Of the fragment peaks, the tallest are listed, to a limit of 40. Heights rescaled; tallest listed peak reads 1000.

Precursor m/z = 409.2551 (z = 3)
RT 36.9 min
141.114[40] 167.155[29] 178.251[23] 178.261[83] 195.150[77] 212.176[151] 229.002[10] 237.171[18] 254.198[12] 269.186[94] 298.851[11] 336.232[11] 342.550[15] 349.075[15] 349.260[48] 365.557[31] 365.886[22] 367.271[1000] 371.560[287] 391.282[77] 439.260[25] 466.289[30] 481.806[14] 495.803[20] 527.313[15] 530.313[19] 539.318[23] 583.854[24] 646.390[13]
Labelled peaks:
439.260 → b8-NH3^2
466.289 → b4-NH3
495.803 → b9-NH3^2
539.318 → b10-NH3^2
646.390 → y6
Proposed sequence: RRLGPGTRLSL (uncertain, 60%)
Neutral mass: 1224.743 Da

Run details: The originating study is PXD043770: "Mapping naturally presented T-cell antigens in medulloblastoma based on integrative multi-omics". Biological source: Homo sapiens. Enzyme field: none; sample not digested. The peptide ions were fragmented by CID; the mass spectrometer was Orbitrap Fusion Lumos.